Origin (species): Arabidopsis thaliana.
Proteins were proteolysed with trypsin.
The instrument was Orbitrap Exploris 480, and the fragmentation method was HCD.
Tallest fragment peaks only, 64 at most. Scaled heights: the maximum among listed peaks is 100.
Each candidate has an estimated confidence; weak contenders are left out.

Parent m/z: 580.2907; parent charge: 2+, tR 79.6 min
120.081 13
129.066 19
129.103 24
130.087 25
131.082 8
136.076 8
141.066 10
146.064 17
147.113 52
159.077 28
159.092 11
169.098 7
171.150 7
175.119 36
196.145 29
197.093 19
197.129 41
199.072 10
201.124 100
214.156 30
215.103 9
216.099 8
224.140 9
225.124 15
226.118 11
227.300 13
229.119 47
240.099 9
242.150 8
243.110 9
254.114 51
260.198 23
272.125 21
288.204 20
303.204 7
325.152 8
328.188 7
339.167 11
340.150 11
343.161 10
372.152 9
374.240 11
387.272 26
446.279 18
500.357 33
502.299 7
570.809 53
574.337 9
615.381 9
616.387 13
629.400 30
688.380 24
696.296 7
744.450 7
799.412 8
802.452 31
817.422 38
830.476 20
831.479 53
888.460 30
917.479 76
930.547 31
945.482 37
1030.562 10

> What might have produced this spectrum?
[Acetyl]-ATGAENQWLK - 99%

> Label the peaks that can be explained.
129.10 → y1-H2O+
130.09 → y1-NH3+
147.11 → y1+
159.09 → immonium W
197.09 → b2-H2O+
215.10 → b2+
254.11 → b3-H2O+
260.20 → y2+
272.13 → b3+
325.15 → b4-H2O+
343.16 → b4+
372.15 → internal ENQ
446.28 → y3+
574.34 → y4+
688.38 → y5+
696.30 → b7-H2O+
799.41 → y6-H2O+
817.42 → y6+
888.46 → y7+
945.48 → y8+

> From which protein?
Ribonuclease TUDOR 1 (TSN1, Q8VZG7), residues 2 to 11 (other genes whose proteins hold it: 2).

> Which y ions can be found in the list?
y1, y2, y3, y4, y5, y6, y7 and y8.

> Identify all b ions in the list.
b2, b3 and b4.